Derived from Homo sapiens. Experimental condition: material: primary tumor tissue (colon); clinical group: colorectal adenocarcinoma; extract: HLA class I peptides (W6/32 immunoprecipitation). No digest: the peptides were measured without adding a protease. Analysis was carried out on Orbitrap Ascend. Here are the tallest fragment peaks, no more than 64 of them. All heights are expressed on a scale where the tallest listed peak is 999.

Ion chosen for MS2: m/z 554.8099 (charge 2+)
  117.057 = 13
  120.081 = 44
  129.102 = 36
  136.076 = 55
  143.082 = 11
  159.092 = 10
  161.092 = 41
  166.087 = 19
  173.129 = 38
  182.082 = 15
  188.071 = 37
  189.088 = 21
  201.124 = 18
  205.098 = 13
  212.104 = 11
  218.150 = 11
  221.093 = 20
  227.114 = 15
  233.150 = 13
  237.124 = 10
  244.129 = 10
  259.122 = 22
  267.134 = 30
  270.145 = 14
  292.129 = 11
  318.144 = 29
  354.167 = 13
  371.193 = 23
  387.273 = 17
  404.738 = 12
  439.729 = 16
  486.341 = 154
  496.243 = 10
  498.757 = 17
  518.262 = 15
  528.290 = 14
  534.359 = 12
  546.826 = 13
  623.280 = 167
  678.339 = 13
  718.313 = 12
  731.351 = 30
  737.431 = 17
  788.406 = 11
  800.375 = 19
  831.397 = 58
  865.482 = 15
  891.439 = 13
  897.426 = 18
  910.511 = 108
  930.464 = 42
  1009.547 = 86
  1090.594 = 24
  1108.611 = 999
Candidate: SRYTDVRLV (98%)
Mods: none
Elemental formula: C48H81N15O15
Monoisotopic mass: 1107.6037 Da
Precursor mass error: +1.4 ppm
Bond coverage: 4 of 8
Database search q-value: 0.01
Species: Homo sapiens
Observed mass: 1107.605 Da
Order not shown by the fragments: S1-R2, Y3-D5, L8-V9
Annotation: 1108.611 precursor | 623.280 b(5) | 486.341 y(4) | 136.076 Y immonium | 387.273 y(3) | 439.729 b(7)++ | 865.482 y(7) | 227.114 b(2)-NH3